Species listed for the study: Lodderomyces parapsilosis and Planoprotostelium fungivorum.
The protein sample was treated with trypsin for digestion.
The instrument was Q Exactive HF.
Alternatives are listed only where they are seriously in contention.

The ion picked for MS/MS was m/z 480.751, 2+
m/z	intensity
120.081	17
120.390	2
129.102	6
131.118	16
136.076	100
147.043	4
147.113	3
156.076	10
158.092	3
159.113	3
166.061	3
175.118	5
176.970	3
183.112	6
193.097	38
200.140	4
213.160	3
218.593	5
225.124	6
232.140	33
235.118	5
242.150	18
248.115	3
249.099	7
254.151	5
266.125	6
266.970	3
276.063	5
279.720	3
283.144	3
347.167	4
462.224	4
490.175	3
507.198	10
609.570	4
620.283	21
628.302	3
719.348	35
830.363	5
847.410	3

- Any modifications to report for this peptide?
  Yes. Present: carbamidomethylation on C5.

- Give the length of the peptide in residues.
  Length: 8 residues.

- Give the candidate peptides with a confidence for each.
  IQVLC[+57.0215]DGR (prob. 0.99)

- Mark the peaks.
  y1 = 175.118; y2 = 232.140; y3 = 347.167; y4 = 507.198; y5 = 620.283; y6 = 719.348; y7 = 847.410; b2 = 242.150; y1-NH3 = 158.092; y4-NH3 = 490.175; b2-NH3 = 225.124

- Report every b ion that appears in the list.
  b2.

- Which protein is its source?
  EGF-like domain-containing protein (PROFUN_05107, A0A2P6NRX5, Planoprotostelium fungivorum), residues 302 to 309.